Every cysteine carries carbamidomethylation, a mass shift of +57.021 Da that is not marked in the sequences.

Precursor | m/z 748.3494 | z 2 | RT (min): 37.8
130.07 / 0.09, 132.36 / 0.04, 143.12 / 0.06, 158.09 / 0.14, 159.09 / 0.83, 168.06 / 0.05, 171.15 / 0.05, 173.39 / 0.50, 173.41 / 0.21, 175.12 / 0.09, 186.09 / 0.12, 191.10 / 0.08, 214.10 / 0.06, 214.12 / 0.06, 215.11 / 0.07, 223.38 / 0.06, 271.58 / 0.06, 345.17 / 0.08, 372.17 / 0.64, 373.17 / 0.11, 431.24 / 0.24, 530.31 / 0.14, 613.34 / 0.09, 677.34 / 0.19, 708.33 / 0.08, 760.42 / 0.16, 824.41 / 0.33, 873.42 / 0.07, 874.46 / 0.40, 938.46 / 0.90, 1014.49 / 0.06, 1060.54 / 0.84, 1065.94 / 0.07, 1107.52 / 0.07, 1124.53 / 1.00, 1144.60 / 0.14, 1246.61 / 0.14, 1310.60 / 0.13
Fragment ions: 158.09 -> a2, 159.09 -> imm W, 175.12 -> y1, 186.09 -> b2, 345.17 -> WW-CO internal, 372.17 -> b3, 373.17 -> WW internal, 431.24 -> y3, 530.31 -> y4, 613.34 -> y5-CH4SO, 677.34 -> y5, 760.42 -> y6-CH4SO, 824.41 -> y6, 874.46 -> y7-CH4SO, 938.46 -> y7, 1060.54 -> y8-CH4SO, 1107.52 -> y8-NH3, 1124.53 -> y8, 1246.61 -> y9-CH4SO
Candidate peptides: {"NAWWNFM(ox)VQQR": 0.99}
Chemical formula: C68H94N20O17S
Calculated monoisotopic mass: 1494.6827 Da
Precursor mass error: +1.1 ppm
Share of listed intensity explained: 77%
Measured neutral mass: 1494.684 Da
Order not fixed by the main ion series: N1-A2

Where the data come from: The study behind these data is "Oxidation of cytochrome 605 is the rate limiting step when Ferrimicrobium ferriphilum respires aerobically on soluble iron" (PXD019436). Sample origin: Ferrimicrobium acidiphilum DSM 19497. Experimental condition: run type: fraction series; strain: DSM 19497; material: cells; fraction: basic reverse phase fraction 05. The peptides come from proteins digested with trypsin. Mass spectrometer Orbitrap Fusion, fragmentation HCD.